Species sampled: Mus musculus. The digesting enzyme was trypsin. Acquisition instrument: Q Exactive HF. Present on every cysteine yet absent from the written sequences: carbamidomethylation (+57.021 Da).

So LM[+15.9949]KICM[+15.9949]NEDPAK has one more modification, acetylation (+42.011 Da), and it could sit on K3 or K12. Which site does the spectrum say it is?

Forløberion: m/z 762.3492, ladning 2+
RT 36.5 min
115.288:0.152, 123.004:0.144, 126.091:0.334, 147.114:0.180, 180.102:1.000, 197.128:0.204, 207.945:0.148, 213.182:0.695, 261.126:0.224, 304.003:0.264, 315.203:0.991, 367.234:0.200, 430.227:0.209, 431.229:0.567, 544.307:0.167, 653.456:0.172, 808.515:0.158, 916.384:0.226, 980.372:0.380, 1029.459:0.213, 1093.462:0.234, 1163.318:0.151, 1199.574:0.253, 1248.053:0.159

The modified site is K3, giving LM[+15.9949]K[+42.0106]ICM[+15.9949]NEDPAK. A modification at K3 accounts for y3 at 315.203, b3 at 431.229 and y8 at 980.372, whereas one at K12 does not.

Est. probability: 99%
Peak identities: y3 at 315.20 | b3 at 431.23 | y8 at 980.37 | imm(K(ac)-NH3) at 126.09 | y10-CH4SO at 1199.57 | y9 at 1093.46 | y8-CH4SO at 916.38 | b2 at 261.13 | y9-CH4SO at 1029.46 | y4 at 430.23 | b2-CH4SO at 197.13 | b3-CH4SO at 367.23 | y1 at 147.11 | b4 at 544.31